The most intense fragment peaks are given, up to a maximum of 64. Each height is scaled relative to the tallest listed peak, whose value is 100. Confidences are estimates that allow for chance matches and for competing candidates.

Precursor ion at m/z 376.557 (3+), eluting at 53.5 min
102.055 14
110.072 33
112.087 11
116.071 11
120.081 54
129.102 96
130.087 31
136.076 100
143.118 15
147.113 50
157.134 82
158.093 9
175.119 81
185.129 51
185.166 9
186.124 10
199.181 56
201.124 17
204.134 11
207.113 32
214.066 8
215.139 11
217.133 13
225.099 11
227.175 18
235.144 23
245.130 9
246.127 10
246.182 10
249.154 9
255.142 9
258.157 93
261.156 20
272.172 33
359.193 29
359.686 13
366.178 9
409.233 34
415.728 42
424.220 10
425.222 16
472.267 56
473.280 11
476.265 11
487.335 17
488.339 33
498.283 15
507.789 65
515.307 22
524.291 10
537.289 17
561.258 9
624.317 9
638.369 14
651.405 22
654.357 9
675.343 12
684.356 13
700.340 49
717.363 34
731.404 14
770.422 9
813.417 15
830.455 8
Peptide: IALISDSRPR - 0.99
Modified residues: none
Molecular formula: C48H86N16O15
Bonds covered: 7 of 9
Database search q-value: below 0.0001
Precursor neutral mass: 1126.649 Da
Annotated peaks: 112.087 -> immonium R-NH3; 157.134 -> a2; 158.093 -> y1-NH3; 175.119 -> y1; 185.129 -> b2; 199.181 -> int(LI-CO); 201.124 -> int(IS); 227.175 -> int(LI); 249.154 -> y4-H2O(2+); 255.142 -> y2-NH3; 258.157 -> y4(2+); 272.172 -> y2; 415.728 -> y7(2+); 472.267 -> y8(2+); 498.283 -> y4-NH3; 507.789 -> y9(2+); 515.307 -> y4; 700.340 -> y6-NH3; 717.363 -> y6; 813.417 -> y7-NH3; 830.455 -> y7

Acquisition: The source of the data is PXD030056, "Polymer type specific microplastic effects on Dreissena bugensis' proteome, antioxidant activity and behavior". Taxon: Dreissena rostriformis bugensis. The sample: material: digestive gland. The protease used was trypsin. Note that the instrument was Q Exactive HF-X.